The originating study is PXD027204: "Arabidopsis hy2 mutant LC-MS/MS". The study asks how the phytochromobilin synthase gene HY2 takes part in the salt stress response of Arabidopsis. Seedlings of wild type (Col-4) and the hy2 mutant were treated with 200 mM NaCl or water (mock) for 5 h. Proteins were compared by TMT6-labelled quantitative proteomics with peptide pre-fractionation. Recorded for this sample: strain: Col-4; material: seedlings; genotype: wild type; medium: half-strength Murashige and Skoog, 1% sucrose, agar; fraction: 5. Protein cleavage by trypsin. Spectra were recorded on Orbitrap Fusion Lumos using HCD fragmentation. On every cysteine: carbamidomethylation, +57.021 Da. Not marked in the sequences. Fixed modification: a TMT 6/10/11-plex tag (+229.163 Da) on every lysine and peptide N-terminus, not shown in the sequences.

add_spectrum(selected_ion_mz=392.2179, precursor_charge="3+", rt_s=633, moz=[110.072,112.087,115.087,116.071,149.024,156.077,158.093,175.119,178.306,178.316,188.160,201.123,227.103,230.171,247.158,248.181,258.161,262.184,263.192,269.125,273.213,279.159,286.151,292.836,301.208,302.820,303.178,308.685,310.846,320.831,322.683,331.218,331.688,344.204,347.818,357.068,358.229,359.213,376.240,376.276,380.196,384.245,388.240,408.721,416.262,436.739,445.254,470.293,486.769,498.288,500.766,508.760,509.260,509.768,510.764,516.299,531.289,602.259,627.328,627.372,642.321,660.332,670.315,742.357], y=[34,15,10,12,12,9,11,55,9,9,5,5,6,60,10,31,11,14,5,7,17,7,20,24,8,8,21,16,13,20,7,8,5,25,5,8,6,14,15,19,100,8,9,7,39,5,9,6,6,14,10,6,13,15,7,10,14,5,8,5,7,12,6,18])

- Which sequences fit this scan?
  EREDLQR
Probability correct: 0.99
Lower-ranked matches: none

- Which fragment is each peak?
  [(380.196, "b4++"), (230.171, "whole tag"), (175.119, "y1"), (416.262, "y3"), (303.178, "y2"), (286.151, "y2-NH3"), (742.357, "b4-NH3"), (112.087, "Imm-R-NH3"), (359.213, "b1"), (531.289, "y4"), (498.288, "b2-NH3"), (660.332, "y5"), (258.161, "b2++"), (158.093, "y1-NH3"), (500.766, "b6++"), (627.328, "b3-NH3"), (331.218, "a1"), (322.683, "b3++"), (408.721, "y6++"), (642.321, "y5-H2O"), (436.739, "b5++")]

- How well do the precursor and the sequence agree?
  The theoretical m/z is 392.2174, which gives an error of +1.2 ppm.

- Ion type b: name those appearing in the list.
  b1, b2, b3, b4, b5 and b6.